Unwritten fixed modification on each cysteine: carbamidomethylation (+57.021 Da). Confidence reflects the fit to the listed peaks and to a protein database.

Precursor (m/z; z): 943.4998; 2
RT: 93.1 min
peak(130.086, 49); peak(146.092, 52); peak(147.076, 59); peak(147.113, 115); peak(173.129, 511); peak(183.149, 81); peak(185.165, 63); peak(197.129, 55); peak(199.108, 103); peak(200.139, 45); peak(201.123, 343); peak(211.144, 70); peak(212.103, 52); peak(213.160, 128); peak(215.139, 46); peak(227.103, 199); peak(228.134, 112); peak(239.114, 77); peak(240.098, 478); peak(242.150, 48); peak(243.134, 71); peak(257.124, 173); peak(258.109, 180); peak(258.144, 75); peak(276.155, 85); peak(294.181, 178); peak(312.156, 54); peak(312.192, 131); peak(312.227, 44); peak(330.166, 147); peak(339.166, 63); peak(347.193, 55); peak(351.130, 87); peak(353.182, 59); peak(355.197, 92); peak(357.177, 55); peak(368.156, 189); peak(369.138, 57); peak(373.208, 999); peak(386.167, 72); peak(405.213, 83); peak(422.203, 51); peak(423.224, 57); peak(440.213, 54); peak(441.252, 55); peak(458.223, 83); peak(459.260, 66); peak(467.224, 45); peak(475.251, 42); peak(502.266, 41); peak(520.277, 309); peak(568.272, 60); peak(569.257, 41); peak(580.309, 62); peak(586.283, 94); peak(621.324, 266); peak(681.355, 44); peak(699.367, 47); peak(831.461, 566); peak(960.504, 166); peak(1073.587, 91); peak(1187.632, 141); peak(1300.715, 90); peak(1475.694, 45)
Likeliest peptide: SLEQQLNIEPITFPEK
Conf.: almost certain, 99%
Mods: none
Elemental formula: C85H136N20O28
Mass error: +0.9 ppm
Explained intensity: 86%
Backbone bonds with an ion: 13 of 15
Order taken from the database: S1-L2, P10-I11
Ion assignments:
  373.21 y3
  831.46 y7
  173.13 a2
  240.10 internal EQ-H2O
  201.12 b2
  520.28 y4
  621.32 y5
  227.10 internal EP
  368.16 internal EQQ-H2O
  258.11 internal EQ
  294.18 internal PIT-H2O
  257.12 internal QQ
  960.50 y8
  330.17 b3
  1187.63 y10
  312.19 internal PIT
  147.11 y1
  228.13 internal LN
  199.11 internal EP-CO
  586.28 b5
  355.20 y3-H2O
  1073.59 y9
  1300.72 y11
  276.16 y2
  458.22 b4
  183.15 internal PI-CO
  258.14 y2-H2O
  386.17 internal EQQ
  243.13 internal LE
  211.14 internal PI
  459.26 internal PITF
  339.17 internal NIE-H2O
  568.27 b5-H2O
  197.13 internal IT-H2O
  357.18 internal NIE
  440.21 b4-H2O
  312.16 b3-H2O
  130.09 y1-NH3
  242.15 internal QL
  699.37 b6
  215.14 internal IT
  200.14 internal LN-CO
  681.36 b6-H2O
  569.26 b5-NH3
  502.27 y4-H2O

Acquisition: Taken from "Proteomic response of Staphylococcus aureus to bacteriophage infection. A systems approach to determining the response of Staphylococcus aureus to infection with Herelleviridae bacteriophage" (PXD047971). The sample analysed here came from Staphylococcus aureus. Experimental condition: strain: SA191REV (sequence type 239); material: cells; medium: LB. Protein digestion was performed with trypsin. Mass spectrometer: Q Exactive HF.